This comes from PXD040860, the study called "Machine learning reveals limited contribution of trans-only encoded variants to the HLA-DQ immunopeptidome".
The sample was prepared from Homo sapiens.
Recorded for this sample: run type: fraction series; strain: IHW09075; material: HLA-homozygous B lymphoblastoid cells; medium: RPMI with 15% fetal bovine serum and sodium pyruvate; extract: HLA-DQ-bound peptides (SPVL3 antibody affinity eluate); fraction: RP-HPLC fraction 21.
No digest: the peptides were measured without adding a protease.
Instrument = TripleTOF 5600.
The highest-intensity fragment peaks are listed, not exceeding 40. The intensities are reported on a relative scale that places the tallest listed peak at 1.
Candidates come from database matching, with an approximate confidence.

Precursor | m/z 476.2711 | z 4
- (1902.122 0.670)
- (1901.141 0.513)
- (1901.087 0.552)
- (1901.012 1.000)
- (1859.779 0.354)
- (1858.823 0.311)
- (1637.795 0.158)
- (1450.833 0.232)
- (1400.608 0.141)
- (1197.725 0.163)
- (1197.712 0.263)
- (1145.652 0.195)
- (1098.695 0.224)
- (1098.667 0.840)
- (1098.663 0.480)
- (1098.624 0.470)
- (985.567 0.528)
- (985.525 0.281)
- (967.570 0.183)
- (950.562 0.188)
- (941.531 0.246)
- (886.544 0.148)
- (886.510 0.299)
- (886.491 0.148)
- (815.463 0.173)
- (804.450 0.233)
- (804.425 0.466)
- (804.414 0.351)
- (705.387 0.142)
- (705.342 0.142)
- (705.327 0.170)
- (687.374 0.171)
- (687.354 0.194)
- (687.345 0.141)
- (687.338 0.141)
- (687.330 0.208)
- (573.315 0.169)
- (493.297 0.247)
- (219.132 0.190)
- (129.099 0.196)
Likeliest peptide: KNLDFSVIVANKAAFHK
Confidence: highly likely
Other contenders: none close
Modifications: none; Chemical formula: C88H140N24O23; Theoretical neutral mass: 1901.0523 Da; Intensity explained: 25%; Cleavages seen: 6 of 16; Species: Homo sapiens; Observed mass: 1901.055 Da; Order not fixed by the main ion series: K1-S6, N11-K12, A13-K17
Peak identities:
573.315	y5
815.463	y7
886.491	y8
985.567	y9
493.297	y9 2+
1098.624	y10
1197.712	y11
705.342	b6
804.425	b7
129.099	y1-H2O
687.345	b6-H2O